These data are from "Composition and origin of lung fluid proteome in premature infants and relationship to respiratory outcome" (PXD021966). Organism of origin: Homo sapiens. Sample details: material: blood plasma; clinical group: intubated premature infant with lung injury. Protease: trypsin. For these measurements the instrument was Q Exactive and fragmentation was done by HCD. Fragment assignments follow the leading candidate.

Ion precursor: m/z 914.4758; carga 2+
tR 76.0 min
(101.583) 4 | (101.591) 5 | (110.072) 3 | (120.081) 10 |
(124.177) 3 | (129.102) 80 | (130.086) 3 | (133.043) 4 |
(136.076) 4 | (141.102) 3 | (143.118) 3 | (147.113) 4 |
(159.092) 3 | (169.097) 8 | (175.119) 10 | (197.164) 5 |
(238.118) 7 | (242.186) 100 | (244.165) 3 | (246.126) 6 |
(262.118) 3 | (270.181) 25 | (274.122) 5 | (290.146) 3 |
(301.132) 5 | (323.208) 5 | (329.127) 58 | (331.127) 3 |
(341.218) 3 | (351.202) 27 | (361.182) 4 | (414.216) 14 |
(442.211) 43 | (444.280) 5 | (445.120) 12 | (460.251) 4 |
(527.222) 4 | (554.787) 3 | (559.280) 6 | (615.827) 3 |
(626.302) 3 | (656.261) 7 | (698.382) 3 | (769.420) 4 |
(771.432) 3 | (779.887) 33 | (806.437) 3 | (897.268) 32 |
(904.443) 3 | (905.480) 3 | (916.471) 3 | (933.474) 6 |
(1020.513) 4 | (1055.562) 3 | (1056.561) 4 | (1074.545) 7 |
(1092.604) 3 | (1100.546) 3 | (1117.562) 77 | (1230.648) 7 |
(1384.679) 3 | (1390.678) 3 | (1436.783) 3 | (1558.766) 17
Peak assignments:
175.119,y1 +R
290.146,y2 +D
361.182,y3 +A
460.251,y4 +V
933.474,y8
1020.513,y9 +S
1117.562,y10 +P
559.280,y10(2+)
1230.648,y11 +L
615.827,y11(2+)
1390.678,y12 +C[Carbamidomethyl]
1558.766,y14 +PA
779.887,y14(2+)
270.181,b2 +[Carbamidomethyl]-VI
1100.546,y10-NH3
129.102,a1
242.186,a2
141.102,internal PA-CO
169.097,internal PA
246.126,internal C[Carbamidomethyl]L-CO
274.122,internal C[Carbamidomethyl]L
329.127,internal PAC[Carbamidomethyl]
442.211,internal IPAC[Carbamidomethyl]
133.043,imm C(cam)
136.076,imm Y
Candidates, best first:
* [Carbamidomethyl]-VIPAC[Carbamidomethyl]LPSPNYVVADR (favoured, 70%)